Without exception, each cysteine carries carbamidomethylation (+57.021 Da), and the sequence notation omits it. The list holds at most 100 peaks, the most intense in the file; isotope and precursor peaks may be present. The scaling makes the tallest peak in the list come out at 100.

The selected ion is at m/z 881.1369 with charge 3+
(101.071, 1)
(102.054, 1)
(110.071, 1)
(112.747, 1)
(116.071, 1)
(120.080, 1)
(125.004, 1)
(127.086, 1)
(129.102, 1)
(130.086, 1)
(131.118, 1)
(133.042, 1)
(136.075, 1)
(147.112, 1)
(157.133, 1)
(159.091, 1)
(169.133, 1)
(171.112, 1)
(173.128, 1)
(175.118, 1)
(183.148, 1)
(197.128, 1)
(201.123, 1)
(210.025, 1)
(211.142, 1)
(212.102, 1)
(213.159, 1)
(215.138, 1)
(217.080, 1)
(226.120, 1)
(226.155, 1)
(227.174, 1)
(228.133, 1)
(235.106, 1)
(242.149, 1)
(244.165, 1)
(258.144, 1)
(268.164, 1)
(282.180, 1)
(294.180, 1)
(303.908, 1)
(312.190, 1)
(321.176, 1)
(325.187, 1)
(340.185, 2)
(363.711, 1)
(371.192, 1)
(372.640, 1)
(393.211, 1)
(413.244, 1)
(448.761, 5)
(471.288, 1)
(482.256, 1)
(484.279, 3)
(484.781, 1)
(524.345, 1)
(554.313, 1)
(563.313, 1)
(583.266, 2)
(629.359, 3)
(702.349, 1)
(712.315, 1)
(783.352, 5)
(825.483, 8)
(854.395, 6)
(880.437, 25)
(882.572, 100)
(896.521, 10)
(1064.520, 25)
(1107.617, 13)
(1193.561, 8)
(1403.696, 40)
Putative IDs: {"KGTALSAPVAAASLPIEPLAAEDFSSK": "99%"}
Modified residues: none
Elemental formula: C118H193N29O39
Theoretical neutral mass: 2640.4010 Da
Explained intensity: 52%
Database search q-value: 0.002
Observed mass: 2640.389 Da
Peptide ends: one end was not made by the enzyme
Order not shown by the fragments: K1-L5, S6-A7, A12-S13, P15-I16, P18-L19, D23-F24
Fragment ions: 147.112 -> y1; 321.176 -> y3; 583.266 -> y5; 712.315 -> y6; 783.352 -> y7; 854.395 -> y8; 1064.520 -> y10; 1193.561 -> y11; 1403.696 -> y13; 702.349 -> y13++; 471.288 -> b5; 629.359 -> b7; 363.711 -> b8++; 825.483 -> b9; 413.244 -> b9++; 896.521 -> b10; 448.761 -> b10++; 484.279 -> b11++; 563.313 -> b13++; 129.102 -> y1-H2O; 130.086 -> y1-NH3; 1107.617 -> b13-H2O; 554.313 -> b13-H2O++; 169.133 -> int. PV-CO; 171.112 -> int. VA; 173.128 -> int. LS-CO; 183.148 -> int. LP-CO; 197.128 -> int. PV; 201.123 -> int. LS; 211.142 -> int. LP; 235.106 -> int. FS; 242.149 -> int. VAA; 268.164 -> int. APV; 282.180 -> int. PLA; 340.185 -> int. PIE; 482.256 -> int. PLAAE; 102.054 -> imm E; 120.080 -> imm F; 484.781 -> b11++ isotope

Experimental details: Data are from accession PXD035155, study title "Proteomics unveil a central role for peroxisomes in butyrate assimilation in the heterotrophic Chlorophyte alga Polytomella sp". The sample under study is from Polytomella sp. SAG 198.80. Sample conditions: strain: SAG 198.80; material: cells; medium: HAP medium with acetate (1 gC/L); time: exponential growth phase. Protein cleavage by trypsin. MS/MS acquired on Q Exactive HF.